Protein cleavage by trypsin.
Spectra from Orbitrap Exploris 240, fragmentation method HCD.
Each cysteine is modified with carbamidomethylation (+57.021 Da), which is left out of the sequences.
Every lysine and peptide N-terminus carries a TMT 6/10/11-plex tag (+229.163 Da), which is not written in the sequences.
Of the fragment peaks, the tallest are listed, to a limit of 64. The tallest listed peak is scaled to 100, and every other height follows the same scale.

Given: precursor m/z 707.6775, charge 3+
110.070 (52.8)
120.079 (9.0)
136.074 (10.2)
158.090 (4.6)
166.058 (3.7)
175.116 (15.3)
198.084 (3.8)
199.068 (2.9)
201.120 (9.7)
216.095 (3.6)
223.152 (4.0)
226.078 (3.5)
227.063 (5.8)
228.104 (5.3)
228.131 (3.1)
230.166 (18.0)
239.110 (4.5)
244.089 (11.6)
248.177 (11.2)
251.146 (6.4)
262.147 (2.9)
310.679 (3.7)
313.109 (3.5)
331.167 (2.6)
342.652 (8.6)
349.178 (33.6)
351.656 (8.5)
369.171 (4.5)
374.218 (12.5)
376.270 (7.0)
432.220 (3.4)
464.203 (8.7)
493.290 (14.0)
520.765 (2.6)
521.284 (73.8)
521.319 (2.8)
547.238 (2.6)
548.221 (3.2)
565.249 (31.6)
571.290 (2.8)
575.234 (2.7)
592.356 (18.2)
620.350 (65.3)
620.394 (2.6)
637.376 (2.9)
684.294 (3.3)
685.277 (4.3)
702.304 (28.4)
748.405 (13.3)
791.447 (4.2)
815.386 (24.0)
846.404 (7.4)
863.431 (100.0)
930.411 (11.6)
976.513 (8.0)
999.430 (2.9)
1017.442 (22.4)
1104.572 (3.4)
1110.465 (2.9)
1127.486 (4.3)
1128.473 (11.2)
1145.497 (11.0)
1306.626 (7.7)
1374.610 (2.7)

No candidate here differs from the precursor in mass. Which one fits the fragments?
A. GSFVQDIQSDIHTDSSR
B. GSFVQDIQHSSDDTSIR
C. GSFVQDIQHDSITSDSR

Answer: A

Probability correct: 99%
Labelled peaks:
110.070,H immonium
120.079,F immonium
158.090,y1-17
175.116,y1
198.084,int. QS-18
216.095,int. QS
223.152,int. IH-28
228.131,int. VQ
230.166,whole tag
239.110,int. HT
244.089,int. QD
251.146,int. IH
262.147,y2
331.167,y3-18
342.652,y6-18(2+)
349.178,y3
351.656,y6(2+)
374.218,b2
464.203,y4
493.290,a3
521.284,b3
547.238,y5-18
548.221,y5-17
565.249,y5
592.356,a4
620.350,b4
684.294,y6-18
685.277,y6-17
702.304,y6
748.405,b5
815.386,y7
846.404,b6-17
863.431,b6
930.411,y8
976.513,b7
999.430,y9-18
1017.442,y9
1104.572,b8
1127.486,y10-18
1128.473,y10-17
1145.497,y10
1306.626,b10